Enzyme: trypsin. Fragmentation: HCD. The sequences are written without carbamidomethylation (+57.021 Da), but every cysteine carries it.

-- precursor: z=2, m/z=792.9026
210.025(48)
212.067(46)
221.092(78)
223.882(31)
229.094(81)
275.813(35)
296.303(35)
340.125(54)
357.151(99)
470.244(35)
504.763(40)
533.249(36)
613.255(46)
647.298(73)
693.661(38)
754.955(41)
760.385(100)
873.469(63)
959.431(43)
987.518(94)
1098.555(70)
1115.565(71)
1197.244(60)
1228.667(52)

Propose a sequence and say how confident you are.
NNQLQNILNEEQK (high)

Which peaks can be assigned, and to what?
ion	m/z
b2-NH3	212.067
b2	229.094
b3-NH3	340.125
b3	357.151
b4	470.244
y4	533.249
y5	647.298
y6	760.385
y7	873.469
y8	987.518
y9-NH3	1098.555
y9	1115.565
y10	1228.667